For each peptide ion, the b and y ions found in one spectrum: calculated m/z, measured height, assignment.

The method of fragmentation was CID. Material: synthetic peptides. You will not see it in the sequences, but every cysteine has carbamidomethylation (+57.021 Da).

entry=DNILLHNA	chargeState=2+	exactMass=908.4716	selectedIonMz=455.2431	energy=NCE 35
m/z, intensité, attribution
204.098, 4, y2
230.077, 50, b2
341.157, 38, y3
343.161, 77, b3
353.698, 4, b6^2
397.730, 10, y7^2
410.719, 19, b7^2
567.325, 100, y5
569.329, 16, b5
680.409, 28, y6
706.388, 9, b6
820.431, 3, b7

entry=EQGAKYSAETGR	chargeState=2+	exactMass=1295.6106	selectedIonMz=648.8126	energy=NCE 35
m/z, intensité, attribution
232.140, 2, y2
258.108, 3, b2
315.130, 3, b3
333.188, 24, y3
386.167, 3, b4
456.233, 11, y8^2
462.231, 9, y4
491.751, 2, y9^2
514.262, 2, b5
520.262, 33, y10^2
533.268, 15, y5
584.291, 33, y11^2
620.300, 59, y6
677.325, 5, b6
764.357, 2, b7
783.363, 100, y7
835.394, 2, b8
911.458, 31, y8
964.437, 8, b9
982.495, 7, y9
1039.517, 30, y10
1122.506, 1, b11

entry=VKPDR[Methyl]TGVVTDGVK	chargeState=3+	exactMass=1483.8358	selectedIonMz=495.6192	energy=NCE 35
m/z, intensité, attribution
228.171, 8, b2
303.203, 2, y3
483.790, 5, b9^2
523.304, 2, y10^2
591.828, 3, b11^2
620.338, 2, b12^2
629.344, 100, y12^2

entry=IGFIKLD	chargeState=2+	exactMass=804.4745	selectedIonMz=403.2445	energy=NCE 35
m/z, intensité, attribution
134.045, 13, y1
171.113, 1, b2
247.129, 19, y2
280.184, 4, b5^2
318.181, 54, b3
336.726, 19, b6^2
346.703, 16, y6^2
375.224, 59, y3
431.265, 37, b4
488.308, 100, y4
559.360, 20, b5
635.376, 21, y5
672.444, 42, b6
692.398, 1, y6

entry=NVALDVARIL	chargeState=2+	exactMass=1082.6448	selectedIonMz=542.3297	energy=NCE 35
m/z, intensité, attribution
214.119, 22, b2
245.186, 14, y2
285.156, 12, b3
286.200, 2, y5^2
343.713, 4, y6^2
398.240, 24, b4
400.255, 6, y7^2
401.287, 22, y3
420.240, 62, b8^2
435.774, 12, y8^2
472.324, 34, y4
476.782, 100, b9^2
485.308, 52, y9^2
513.267, 42, b5
571.393, 6, y5
612.335, 18, b6
683.372, 16, b7
686.420, 22, y6
799.504, 22, y7
839.473, 44, b8
870.541, 44, y8
952.557, 22, b9
969.609, 4, y9

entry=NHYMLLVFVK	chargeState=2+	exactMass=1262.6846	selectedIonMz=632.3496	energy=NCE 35
m/z, intensité, attribution
246.181, 3, y2
252.109, 31, b2
393.250, 12, y3
415.172, 19, b3
436.228, 2, b7^2
492.318, 10, y4
509.763, 2, b8^2
546.213, 5, b4
559.297, 1, b9^2
575.328, 20, y9^2
605.402, 10, y5
659.297, 6, b5
718.486, 14, y6
772.381, 10, b6
849.527, 46, y7
871.449, 17, b7
1012.590, 100, y8
1018.518, 11, b8
1117.586, 9, b9

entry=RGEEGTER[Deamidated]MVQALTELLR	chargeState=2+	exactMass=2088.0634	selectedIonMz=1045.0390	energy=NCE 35
m/z, intensité, attribution
401.287, 2, y3
665.879, 4, y11^2
809.435, 19, y14^2
815.499, 1, y7
873.956, 19, y15^2
938.478, 10, y16^2
943.557, 2, y8
957.983, 3, b17^2
966.988, 100, y17^2
1173.666, 2, y10
1330.751, 1, y11
1914.959, 1, b17